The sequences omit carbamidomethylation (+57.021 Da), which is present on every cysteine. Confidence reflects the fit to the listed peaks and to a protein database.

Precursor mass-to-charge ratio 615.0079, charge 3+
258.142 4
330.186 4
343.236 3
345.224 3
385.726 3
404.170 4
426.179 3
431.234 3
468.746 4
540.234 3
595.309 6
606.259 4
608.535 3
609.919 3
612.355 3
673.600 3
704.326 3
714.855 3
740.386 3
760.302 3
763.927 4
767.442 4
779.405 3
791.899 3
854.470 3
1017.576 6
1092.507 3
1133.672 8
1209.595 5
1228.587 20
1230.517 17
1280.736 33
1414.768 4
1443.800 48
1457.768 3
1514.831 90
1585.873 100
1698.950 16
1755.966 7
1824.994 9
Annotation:
m/z 595.309: y4+
m/z 1133.672: y9+
m/z 1280.736: y10+ +F
m/z 1443.800: y11+ +Y
m/z 1514.831: y12+ +A
m/z 1585.873: y13+ +A
m/z 1698.950: y14+ +L
m/z 1755.966: y15+ +G
m/z 258.142: b3+ +SGL
m/z 1017.576: y8-NH3+
Proposed peptide: SGLAAYFVLGRLPWHR
Probability: 0.99
Other contenders: none found
Molecular formula: C88H131N25O19 | Monoisotopic mass: 1842.0053 Da | Organism: Mus musculus | Measured neutral mass: 1842.002 Da | Order not fixed by the main ion series: V8-L12, P13-R16

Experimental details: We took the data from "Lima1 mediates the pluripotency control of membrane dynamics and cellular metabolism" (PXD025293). Material from Mus musculus was analysed. Experimental condition: treatment: proximity-dependent biotinylation of Lima1 interactors; extract: anti-biotin antibody enrichment of biotinylated peptides. The proteins underwent trypsin digestion. Run on timsTOF Pro. Fragment peaks have been charge-reduced to 1+ wherever their charge could be determined.